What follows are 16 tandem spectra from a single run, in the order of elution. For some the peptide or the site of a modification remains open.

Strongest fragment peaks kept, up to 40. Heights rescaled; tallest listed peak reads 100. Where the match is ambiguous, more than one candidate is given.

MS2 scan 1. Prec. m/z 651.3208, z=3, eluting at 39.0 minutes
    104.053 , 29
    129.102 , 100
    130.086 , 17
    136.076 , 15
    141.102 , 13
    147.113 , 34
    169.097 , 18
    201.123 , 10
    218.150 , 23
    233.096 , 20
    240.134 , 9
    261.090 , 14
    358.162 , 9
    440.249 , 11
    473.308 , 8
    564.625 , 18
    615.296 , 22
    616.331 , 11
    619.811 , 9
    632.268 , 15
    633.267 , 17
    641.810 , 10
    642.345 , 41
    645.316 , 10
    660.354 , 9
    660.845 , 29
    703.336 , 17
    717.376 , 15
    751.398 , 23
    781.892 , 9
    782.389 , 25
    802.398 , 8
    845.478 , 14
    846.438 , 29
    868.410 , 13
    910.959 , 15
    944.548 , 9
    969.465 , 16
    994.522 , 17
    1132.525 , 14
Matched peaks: 147.113 y_1, 218.150 y_2, 473.308 y_5, 751.398 y_7, 440.249 y_8++, 994.522 y_9, 660.845 y_12++, 782.389 y_14++, 846.438 y_15++, 564.625 y_15+++, 910.959 y_16++, 261.090 b_2, 632.268 b_5, 129.102 y_1-H2O, 130.086 y_1-NH3, 201.123 y_2-NH3, 233.096 a_2, 645.316 precursor-H2O+++, 104.053 Imm-M, 136.076 Imm-Y
Proposed peptide: MEKNEPTQN[+0.9840]KYDAALAK
How sure: confident

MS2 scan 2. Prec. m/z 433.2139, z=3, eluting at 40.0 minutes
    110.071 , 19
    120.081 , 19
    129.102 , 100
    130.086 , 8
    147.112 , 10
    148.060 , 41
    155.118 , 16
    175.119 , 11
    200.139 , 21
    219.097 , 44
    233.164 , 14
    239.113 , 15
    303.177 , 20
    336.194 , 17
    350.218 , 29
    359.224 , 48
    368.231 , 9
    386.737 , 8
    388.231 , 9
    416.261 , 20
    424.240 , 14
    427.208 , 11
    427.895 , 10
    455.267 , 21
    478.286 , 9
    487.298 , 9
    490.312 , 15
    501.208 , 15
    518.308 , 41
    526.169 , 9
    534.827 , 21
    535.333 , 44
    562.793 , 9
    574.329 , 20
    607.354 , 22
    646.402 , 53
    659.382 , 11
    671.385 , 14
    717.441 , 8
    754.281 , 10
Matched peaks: 175.119 y_1, 303.177 y_2, 416.261 y_3, 659.382 y_5, 386.737 y_6++, 455.267 y_7++, 526.169 b_5, 754.281 b_7, 427.208 precursor-H2O+++, 110.071 Imm-H
Proposed peptide: C[+39.9949]GSTHIDKLQR
How sure: likely

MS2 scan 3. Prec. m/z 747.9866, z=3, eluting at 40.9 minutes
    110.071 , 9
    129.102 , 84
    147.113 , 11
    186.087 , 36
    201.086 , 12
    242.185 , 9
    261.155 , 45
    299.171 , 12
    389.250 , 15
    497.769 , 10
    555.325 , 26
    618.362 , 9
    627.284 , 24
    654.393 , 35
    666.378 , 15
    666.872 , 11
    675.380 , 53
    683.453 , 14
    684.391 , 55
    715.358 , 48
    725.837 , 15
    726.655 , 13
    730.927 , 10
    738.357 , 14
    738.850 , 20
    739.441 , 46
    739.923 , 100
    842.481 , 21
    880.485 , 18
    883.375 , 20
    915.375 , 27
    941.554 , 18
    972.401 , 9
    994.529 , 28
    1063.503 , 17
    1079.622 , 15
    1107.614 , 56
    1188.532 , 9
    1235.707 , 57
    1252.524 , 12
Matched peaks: 147.113 y_1, 915.375 y_16++, 972.401 y_17++, 186.087 b_2, 299.171 b_3, 129.102 y_1-H2O, 883.375 y_16-CH4SO++, 726.655 precursor-CH4SO+++, 110.071 Imm-H
Proposed peptide: ANINPAHVDSEDHM[+15.9949]ESNM[+15.9949]AK
How sure: unlikely

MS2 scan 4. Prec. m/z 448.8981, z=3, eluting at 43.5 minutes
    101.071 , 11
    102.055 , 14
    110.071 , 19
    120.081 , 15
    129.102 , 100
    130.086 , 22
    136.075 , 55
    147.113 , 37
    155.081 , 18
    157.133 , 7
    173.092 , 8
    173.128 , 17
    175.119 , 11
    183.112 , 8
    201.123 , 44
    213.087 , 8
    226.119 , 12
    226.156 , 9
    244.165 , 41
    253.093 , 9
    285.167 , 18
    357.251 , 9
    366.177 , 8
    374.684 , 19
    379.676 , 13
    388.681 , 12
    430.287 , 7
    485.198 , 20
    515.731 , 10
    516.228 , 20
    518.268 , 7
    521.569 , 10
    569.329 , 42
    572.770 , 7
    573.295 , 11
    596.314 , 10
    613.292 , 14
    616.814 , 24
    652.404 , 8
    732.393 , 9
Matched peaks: 147.113 y_1, 244.165 y_2, 357.251 y_3, 569.329 y_5, 285.167 y_5++, 732.393 y_6, 485.198 b_5, 613.292 b_6, 388.681 b_7++, 129.102 y_1-H2O, 130.086 y_1-NH3, 226.156 y_2-H2O, 379.676 b_7-H2O++, 101.071 a_1, 155.081 int TA-H2O, 173.092 int TA, 213.087 int PD, 226.119 int D[-18.0106]K, 136.075 Imm-Y
Proposed peptide: QSTAD[-18.0106]KYPDLPK
How sure: unlikely
Competing matches: QST[-18.0106]ADKYPDLPK (unlikely); QS[-18.0106]TADKYPDLPK (unlikely)
Same sequence; the site is what is uncertain.

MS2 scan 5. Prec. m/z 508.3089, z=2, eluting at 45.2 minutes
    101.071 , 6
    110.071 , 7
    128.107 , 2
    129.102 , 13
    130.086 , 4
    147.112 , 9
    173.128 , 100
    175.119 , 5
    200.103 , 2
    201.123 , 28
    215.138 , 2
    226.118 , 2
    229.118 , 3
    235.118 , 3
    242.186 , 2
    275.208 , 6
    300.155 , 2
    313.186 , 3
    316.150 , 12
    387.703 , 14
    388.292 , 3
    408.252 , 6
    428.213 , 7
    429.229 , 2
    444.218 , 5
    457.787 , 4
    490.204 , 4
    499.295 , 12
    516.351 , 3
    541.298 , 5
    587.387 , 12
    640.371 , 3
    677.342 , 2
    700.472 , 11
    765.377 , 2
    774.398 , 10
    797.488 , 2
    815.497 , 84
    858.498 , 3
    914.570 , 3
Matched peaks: 147.112 y_1, 275.208 y_2, 388.292 y_3, 516.351 y_4, 587.387 y_5, 700.472 y_6, 815.497 y_7, 408.252 y_7++, 914.570 y_8, 457.787 y_8++, 201.123 b_2, 316.150 b_3, 429.229 b_4, 129.102 y_1-H2O, 130.086 y_1-NH3, 797.488 y_7-H2O, 173.128 a_2, 200.103 int AQ, 229.118 int DL, 242.186 int IK, 300.155 int DLA, 313.186 int LAQ, 428.213 int DLAQ, 101.071 Imm-Q
Proposed peptide: TVDLAQIKK
How sure: confident

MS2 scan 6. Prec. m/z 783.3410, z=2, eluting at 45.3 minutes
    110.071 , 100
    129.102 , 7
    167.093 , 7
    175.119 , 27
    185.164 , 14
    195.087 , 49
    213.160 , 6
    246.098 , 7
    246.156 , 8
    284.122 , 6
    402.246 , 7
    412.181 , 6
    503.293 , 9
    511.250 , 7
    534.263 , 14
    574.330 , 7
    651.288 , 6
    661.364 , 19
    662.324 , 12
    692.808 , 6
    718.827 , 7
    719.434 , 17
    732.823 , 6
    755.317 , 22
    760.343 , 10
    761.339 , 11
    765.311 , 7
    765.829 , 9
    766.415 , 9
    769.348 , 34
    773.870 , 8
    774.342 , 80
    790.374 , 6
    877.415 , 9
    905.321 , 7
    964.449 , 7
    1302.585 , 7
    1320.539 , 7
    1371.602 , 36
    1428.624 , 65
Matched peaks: 175.119 y_1, 534.263 y_5, 662.324 y_6, 790.374 y_7, 877.415 y_8, 964.449 y_9, 774.342 precursor-H2O++
Proposed peptide: AASSGGGNSSQQGNTSR
How sure: probable

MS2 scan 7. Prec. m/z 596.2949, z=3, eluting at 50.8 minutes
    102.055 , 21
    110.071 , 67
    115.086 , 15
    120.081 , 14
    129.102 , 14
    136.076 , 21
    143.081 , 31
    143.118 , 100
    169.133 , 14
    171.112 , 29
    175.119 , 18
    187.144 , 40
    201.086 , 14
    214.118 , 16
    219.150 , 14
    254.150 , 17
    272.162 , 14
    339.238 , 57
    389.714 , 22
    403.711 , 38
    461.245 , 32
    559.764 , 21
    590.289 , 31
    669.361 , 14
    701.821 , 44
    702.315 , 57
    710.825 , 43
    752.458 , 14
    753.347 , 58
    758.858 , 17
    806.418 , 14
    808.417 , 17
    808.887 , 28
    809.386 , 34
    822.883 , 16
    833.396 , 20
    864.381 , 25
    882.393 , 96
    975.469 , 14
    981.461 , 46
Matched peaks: 175.119 y_1, 461.245 y_4, 590.289 y_5, 753.347 y_6, 882.393 y_7, 981.461 y_8, 559.764 y_9++, 701.821 y_12++, 808.887 y_14++, 171.112 b_2, 272.162 b_3, 669.361 b_7, 806.418 b_8, 403.711 b_8++, 864.381 y_7-H2O, 254.150 b_3-H2O, 143.118 a_2, 102.055 Imm-E, 110.071 Imm-H, 136.076 Imm-Y, 809.386 y_14++ 13C
Proposed peptide: GITINT[-18.0106]SHVEYETANR
How sure: possible
Competing matches: GITINTS[-18.0106]HVEYETANR (unlikely)
Same sequence; the site is what is uncertain.

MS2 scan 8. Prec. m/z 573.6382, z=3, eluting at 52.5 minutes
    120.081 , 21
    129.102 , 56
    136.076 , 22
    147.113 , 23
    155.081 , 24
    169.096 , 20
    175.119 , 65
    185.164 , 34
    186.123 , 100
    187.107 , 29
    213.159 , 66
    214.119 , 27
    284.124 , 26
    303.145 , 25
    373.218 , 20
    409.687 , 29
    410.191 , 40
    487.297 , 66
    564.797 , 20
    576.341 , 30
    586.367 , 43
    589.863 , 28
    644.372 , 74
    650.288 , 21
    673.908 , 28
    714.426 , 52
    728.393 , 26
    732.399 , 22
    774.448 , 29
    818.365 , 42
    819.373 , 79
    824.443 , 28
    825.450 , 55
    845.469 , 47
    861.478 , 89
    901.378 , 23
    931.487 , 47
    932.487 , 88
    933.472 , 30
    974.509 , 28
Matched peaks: 175.119 y_1, 373.218 y_3, 644.372 y_6, 120.081 Imm-F
Proposed peptide: KNNTFNNQLSALPTR picked at isotope +1
How sure: possible

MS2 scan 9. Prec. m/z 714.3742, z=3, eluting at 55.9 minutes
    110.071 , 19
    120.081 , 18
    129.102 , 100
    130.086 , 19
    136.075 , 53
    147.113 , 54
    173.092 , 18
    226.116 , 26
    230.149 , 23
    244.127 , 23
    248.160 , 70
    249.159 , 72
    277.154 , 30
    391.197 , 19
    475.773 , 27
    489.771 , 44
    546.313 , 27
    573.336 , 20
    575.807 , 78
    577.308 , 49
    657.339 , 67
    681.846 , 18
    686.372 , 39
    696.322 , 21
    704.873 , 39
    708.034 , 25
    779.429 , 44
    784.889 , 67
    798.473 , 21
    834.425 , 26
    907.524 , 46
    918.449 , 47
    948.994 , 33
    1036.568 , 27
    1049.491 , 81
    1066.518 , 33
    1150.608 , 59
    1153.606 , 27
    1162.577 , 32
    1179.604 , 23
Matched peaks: 573.336 y_5, 918.449 y_8, 1049.491 y_9, 1162.577 y_10, 784.889 y_14++, 834.425 y_15++, 948.994 y_17++, 244.127 b_2, 173.092 b_3++, 489.771 b_9++, 546.313 b_10++, 226.116 b_2-H2O, 708.034 precursor-H2O+++, 110.071 Imm-H
Proposed peptide: DKTKVPTAHIMTEDGDLIR picked at isotope +1
How sure: probable

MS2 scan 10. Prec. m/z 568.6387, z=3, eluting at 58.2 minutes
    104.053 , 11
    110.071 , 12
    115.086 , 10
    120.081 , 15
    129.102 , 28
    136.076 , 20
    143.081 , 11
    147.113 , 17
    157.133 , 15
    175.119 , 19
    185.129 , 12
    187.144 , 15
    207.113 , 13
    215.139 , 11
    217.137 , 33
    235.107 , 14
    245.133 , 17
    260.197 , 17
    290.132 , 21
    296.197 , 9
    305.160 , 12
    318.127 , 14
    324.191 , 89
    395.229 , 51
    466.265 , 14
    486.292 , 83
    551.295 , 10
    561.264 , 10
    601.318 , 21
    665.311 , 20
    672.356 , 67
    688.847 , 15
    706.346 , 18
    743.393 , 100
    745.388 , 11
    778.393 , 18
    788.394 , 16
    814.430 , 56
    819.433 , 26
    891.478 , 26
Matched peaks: 147.113 y_1, 260.197 y_2, 688.847 y_12++, 745.388 y_13++, 215.139 b_2, 601.318 b_11++, 129.102 y_1-H2O, 187.144 a_2, 104.053 Imm-M
Proposed peptide: LTLN[+0.9840]GMISQNKNEIK
How sure: possible
Competing matches: LTLNGMISQN[+0.9840]KNEIK (unlikely); LTLNGMISQNKN[+0.9840]EIK (unlikely)
Same sequence; the site is what is uncertain.

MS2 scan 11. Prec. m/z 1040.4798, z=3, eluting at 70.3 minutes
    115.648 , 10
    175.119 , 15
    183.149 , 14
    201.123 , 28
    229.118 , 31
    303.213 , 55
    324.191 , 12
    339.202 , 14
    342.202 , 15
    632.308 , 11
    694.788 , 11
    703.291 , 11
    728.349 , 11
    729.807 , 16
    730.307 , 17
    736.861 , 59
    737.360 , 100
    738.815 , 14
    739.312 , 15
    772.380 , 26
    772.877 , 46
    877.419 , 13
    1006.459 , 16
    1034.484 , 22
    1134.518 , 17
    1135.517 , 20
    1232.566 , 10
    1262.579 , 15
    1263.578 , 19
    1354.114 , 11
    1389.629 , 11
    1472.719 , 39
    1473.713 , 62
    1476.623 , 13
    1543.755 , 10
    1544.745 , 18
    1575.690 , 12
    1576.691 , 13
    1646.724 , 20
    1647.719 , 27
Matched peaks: 175.119 y_1, 303.213 y_2, 877.419 y_7, 1006.459 y_8, 1135.517 y_9, 1263.578 y_10, 1473.713 y_12, 737.360 y_12++, 1544.745 y_13, 772.877 y_13++, 1354.114 y_23++, 1389.629 y_24++, 229.118 b_2, 342.202 b_3, 703.291 b_12++, 1476.623 b_13, 738.815 b_13++, 1575.690 b_14, 1646.724 b_15, 728.349 y_12-H2O++, 324.191 b_3-H2O, 694.788 b_12-NH3++, 729.807 b_13-H2O++, 730.307 b_13-NH3++, 201.123 a_2, 1034.484 precursor-H2O+++, 339.202 int PIQ, 739.312 b_13++ 13C, 1576.691 b_14 13C, 1647.719 b_15 13C
Proposed peptide: EVLADEEKEC[+57.0215]DSAVAPIQQ[+0.9840]EMNDVDKR
How sure: possible
Competing matches: EVLADEEKEC[+57.0215]DSAVAPIQ[+0.9840]QEMNDVDKR (unlikely); EVLADEEKEC[+57.0215]DSAVAPIQQEMNDVDKR picked at isotope +1 (unlikely)

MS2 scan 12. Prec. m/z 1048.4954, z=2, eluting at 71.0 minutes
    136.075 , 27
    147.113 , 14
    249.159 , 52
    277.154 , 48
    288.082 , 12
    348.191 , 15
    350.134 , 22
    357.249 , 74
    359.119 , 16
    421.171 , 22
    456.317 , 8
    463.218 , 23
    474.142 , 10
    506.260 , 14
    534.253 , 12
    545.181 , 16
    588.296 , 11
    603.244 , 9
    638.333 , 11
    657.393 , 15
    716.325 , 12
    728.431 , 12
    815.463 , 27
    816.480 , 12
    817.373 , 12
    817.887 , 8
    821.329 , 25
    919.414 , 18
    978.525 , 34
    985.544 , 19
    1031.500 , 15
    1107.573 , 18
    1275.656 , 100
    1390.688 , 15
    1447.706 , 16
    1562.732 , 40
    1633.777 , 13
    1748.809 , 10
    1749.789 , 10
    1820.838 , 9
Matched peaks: 147.113 y_1, 357.249 y_3, 456.317 y_4, 657.393 y_6, 728.431 y_7, 815.463 y_8, 978.525 y_9, 1107.573 y_10, 1275.656 y_12, 638.333 y_12++, 1390.688 y_13, 1447.706 y_14, 1562.732 y_15, 1633.777 y_16, 1748.809 y_17, 277.154 b_2, 348.191 b_3, 463.218 b_4, 534.253 b_5, 821.329 b_8, 249.159 a_2, 506.260 a_5, 288.082 int N[+0.9840]GD, 350.134 int YAD, 359.119 int DAN[+0.9840]G, 421.171 int YADA, 136.075 Imm-Y
Proposed peptide: IYADAN[+0.9840]GDPAEYSASNVPLK
How sure: confident

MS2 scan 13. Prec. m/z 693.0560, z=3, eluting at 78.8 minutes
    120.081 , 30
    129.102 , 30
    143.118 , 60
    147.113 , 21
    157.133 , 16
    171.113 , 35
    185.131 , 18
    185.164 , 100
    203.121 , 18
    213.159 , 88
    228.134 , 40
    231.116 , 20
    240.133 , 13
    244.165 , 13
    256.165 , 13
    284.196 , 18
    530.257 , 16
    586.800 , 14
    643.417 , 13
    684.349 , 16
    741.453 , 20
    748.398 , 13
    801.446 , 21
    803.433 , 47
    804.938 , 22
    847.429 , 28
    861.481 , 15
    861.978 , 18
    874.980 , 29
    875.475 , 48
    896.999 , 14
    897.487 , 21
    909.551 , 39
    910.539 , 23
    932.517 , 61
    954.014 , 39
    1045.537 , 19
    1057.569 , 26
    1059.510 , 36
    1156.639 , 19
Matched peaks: 147.113 y_1, 244.165 y_2, 909.551 y_8, 748.398 y_13++, 804.938 y_14++, 861.481 y_15++, 896.999 y_16++, 932.517 y_17++, 213.159 b_2, 284.196 b_3, 129.102 y_1-H2O, 185.164 a_2, 256.165 int AAL, 861.978 y_15++ 13C
Proposed peptide: IVAALLENNQTPEGIRIPK picked at isotope +1
How sure: probable

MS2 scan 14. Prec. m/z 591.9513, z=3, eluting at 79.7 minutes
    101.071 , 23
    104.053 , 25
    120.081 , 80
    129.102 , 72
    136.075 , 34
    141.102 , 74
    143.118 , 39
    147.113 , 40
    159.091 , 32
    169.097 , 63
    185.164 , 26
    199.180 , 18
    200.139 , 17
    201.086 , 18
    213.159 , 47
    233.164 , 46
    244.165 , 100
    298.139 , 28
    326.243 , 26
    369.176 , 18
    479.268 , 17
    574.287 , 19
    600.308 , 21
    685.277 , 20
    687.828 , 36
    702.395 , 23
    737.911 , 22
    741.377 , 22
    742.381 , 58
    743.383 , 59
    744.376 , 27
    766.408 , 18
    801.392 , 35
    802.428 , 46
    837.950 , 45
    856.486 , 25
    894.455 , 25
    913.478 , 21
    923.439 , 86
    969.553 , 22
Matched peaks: 147.113 y_1, 702.395 y_6, 479.268 y_9++, 685.277 b_6, 129.102 y_1-H2O, 200.139 y_2-H2O, 104.053 Imm-M
Proposed peptide: GMLHDMMPGTEELLAK picked at isotope +1
How sure: likely

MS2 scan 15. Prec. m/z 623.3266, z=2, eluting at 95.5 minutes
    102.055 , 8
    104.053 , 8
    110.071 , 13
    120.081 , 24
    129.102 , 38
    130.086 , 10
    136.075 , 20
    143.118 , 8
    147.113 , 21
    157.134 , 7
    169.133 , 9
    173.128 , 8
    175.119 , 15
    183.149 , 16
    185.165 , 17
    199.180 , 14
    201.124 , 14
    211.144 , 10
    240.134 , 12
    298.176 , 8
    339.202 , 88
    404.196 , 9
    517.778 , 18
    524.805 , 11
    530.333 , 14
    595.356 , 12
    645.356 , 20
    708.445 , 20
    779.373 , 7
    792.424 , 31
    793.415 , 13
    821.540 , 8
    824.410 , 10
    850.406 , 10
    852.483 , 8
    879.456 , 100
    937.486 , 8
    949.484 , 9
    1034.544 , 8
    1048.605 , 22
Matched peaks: 175.119 y_1, 530.333 y_4, 645.356 y_5, 792.424 y_6, 879.456 y_7, 102.055 Imm-E, 120.081 Imm-F
Proposed peptide: VD[-18.0106]GLSFDILER
How sure: probable

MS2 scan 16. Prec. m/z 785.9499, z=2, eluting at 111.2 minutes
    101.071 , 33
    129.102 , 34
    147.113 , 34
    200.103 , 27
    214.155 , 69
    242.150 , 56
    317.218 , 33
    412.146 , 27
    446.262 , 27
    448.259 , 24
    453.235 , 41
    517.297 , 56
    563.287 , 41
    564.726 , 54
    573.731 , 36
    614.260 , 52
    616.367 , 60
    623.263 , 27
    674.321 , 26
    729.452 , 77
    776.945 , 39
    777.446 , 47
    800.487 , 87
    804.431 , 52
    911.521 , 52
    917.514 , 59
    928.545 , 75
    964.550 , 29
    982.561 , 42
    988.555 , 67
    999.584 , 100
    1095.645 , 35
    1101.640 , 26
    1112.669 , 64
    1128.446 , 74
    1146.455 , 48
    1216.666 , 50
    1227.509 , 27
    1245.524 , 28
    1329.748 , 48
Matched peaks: 147.113 y_1, 448.259 y_4, 563.287 y_5, 804.431 y_7, 917.514 y_8, 988.555 y_9, 1101.640 y_10, 1216.666 y_11, 1329.748 y_12, 242.150 b_2, 129.102 y_1-H2O, 674.321 y_6-NH3, 453.235 b_4-NH3, 101.071 a_1, 214.155 a_2, 776.945 precursor-H2O++, 777.446 precursor-H2O++ 13C
Proposed peptide: QLIDLALLQN[+0.9840]GMLK
How sure: confident

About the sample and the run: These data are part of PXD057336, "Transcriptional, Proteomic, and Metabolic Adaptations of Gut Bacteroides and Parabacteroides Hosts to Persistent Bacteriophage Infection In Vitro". Proteins were digested with trypsin. These are HCD spectra acquired on Orbitrap Exploris 480.